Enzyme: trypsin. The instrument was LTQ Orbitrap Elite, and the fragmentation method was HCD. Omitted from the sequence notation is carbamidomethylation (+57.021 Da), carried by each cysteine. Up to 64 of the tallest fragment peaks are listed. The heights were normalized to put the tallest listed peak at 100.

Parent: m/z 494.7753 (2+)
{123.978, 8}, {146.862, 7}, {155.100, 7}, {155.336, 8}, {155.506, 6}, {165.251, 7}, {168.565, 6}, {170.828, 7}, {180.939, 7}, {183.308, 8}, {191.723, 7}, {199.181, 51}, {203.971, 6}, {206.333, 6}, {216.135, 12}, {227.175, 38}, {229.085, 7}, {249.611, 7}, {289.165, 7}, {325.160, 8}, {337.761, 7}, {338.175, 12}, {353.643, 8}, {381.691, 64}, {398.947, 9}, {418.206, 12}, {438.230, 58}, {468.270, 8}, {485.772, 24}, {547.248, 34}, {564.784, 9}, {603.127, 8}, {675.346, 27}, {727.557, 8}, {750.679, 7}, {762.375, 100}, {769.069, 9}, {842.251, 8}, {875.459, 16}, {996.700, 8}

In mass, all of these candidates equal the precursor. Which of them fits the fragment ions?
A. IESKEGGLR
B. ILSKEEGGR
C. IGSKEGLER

The answer is B.

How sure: near certain, 99%
Assignments: 199.181 -> a2 | 216.135 -> int. SK | 227.175 -> b2 | 289.165 -> y3 | 338.175 -> y6²⁺ | 381.691 -> y7²⁺ | 418.206 -> y4 | 438.230 -> y8²⁺ | 485.772 -> p-H2O²⁺ | 547.248 -> y5 | 675.346 -> y6 | 762.375 -> y7 | 875.459 -> y8